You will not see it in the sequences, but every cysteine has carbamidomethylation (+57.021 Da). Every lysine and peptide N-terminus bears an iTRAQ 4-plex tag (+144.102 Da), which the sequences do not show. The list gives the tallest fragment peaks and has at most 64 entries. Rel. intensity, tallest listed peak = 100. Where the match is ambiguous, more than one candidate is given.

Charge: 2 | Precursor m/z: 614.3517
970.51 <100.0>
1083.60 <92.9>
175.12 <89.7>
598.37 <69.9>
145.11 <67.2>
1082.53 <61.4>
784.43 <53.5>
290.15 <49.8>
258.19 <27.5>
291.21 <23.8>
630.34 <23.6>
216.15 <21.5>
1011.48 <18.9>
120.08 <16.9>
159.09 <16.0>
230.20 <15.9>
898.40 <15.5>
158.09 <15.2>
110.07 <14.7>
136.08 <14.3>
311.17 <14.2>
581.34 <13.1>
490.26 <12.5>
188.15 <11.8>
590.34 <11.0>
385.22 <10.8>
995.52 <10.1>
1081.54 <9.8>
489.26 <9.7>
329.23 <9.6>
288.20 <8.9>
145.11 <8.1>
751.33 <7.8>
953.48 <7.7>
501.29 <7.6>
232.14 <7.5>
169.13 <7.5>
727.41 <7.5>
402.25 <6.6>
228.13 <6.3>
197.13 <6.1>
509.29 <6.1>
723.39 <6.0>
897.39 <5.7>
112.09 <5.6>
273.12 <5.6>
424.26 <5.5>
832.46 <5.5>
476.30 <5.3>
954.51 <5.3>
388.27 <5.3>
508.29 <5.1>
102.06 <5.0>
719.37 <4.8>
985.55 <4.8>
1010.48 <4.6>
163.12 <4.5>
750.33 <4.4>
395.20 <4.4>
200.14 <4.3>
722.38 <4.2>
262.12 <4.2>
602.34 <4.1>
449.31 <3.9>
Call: LWGEPVNLR, probability 99%
Chemical formula: C54[13C]3H90N15[15N]O14 | Calculated mass: 1226.6893 Da | Precursor mass error: -0.4 ppm | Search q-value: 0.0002 | Precursor neutral mass: 1226.689 Da | Stretches of unproven order: P5-V6
Labelled peaks: immonium E (102.06) | immonium R-17 (112.09) | whole tag (145.11) | y1-17 (158.09) | immonium W (159.09) | int PV-28 (169.13) | y1 (175.12) | int PV (197.13) | int NL-28 (200.14) | int NL (228.13) | a1 (230.20) | b1 (258.19) | y2 (288.20) | int PVN (311.17) | y3-17 (385.22) | y3 (402.25) | int PVNL (424.26) | y5-17 (581.34) | y5 (598.37) | a4 (602.34) | b4 (630.34) | y6 (727.41) | y7 (784.43) | y8-17 (953.48) | y8 (970.51)

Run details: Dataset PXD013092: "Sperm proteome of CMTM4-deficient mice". The specimen is from Mus musculus. Proteins were cut into peptides with trypsin. Measurements were performed with Q Exactive as the instrument.